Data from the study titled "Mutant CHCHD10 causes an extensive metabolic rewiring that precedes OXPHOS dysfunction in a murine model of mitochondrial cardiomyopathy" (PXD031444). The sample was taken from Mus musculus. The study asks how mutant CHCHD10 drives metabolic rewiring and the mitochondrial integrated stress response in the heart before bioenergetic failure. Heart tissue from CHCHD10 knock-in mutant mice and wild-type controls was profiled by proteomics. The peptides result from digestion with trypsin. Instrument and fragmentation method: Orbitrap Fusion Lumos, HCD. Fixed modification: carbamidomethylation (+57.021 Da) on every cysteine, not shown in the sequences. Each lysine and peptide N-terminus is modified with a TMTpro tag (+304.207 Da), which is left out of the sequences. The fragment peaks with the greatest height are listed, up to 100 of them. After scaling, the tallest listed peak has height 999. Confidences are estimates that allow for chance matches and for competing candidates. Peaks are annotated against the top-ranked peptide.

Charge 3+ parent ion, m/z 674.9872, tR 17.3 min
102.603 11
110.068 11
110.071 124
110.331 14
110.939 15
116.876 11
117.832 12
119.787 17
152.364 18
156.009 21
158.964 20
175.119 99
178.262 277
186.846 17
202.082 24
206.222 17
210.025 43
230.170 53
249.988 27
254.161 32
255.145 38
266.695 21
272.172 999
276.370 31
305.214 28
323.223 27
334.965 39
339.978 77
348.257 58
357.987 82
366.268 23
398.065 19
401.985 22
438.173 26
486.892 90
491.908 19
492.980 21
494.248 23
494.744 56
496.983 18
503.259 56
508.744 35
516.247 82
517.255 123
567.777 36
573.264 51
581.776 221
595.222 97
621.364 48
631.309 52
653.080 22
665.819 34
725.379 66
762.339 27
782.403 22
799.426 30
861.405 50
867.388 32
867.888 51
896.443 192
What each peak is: y1 +R 175.119; y2 +P 272.172; y7 762.339; y8 +V 861.405; b4 725.379; b5 +G 782.403; b6 +N 896.443; b7^2+ +H 517.255; b8^2+ +E 581.776; b9^2+ +V 631.309; y2-18 254.161; y2-17 255.145; b7-17^2+ 508.744; b8-17^2+ 573.264; b10-18^2+ 665.819; b14-18^2+ 867.388; b14-17^2+ 867.888; int SN 202.082; int GNHE 438.173; immonium H 110.071; tag ion 305.214
Possible peptides:
  GTFDGNHEVSNSSDPR (secure)
Calculated monoisotopic mass: 2021.9364 Da; Mass error: +1.7 ppm; Explained intensity: 60%; Bonds covered: 8 of 15; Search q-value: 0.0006; Protein match: Cordon-bleu protein-like 1 (Cobll1, Q3UMF0); Precursor neutral mass: 2021.940 Da; Residues the ladder does not order: G1-D4, S10-D14